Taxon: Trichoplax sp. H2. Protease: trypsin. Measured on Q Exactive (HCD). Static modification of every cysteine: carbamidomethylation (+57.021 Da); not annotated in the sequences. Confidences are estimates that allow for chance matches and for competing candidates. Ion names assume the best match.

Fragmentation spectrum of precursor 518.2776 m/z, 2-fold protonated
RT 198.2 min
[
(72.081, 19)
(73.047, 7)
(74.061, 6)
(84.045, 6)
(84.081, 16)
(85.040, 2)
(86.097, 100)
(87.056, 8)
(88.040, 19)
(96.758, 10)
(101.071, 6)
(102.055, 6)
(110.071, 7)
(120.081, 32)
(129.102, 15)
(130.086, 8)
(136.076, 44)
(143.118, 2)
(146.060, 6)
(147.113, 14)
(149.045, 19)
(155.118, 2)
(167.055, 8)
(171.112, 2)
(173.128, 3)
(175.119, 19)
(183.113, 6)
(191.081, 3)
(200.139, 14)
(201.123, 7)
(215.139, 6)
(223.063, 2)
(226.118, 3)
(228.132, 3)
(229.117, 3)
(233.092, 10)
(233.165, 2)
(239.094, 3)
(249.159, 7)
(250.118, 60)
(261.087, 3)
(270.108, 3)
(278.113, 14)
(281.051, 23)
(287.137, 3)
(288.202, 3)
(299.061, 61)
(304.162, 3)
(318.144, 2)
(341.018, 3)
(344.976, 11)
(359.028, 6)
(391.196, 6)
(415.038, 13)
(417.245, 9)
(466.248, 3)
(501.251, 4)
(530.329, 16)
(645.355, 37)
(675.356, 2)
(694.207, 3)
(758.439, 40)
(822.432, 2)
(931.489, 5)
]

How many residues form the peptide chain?
8 residues.

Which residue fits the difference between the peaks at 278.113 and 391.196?
The step is 113.083; leucine or isoleucine (L/I) has residue mass 113.084 and matches it.

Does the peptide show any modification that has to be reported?
No, nothing to report.

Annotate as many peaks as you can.
86.097 is L/I immonium, 250.118 is a_2, 136.076 is Y immonium, 758.439 is y_6, 645.355 is y_5, 88.040 is D immonium, 175.119 is y_1, 530.329 is y_4, 278.113 is b_2, 417.245 is y_3, 87.056 is a_1, 201.123 is int. LD-28, 391.196 is b_3, 102.055 is E immonium, 84.045 is E-18 immonium, 304.162 is y_2, 287.137 is y_2-17, 261.087 is b_2-17, 229.117 is int. LD

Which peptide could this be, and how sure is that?
1. NYLDIIER 0.99

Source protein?
AAA+ ATPase domain-containing protein (TRIADDRAFT_20411, B3RPT9, Trichoplax adhaerens), residues 3471 to 3478.

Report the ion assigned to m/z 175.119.
At m/z 175.119: y_1, corresponding to the last residue (R), charge 1+.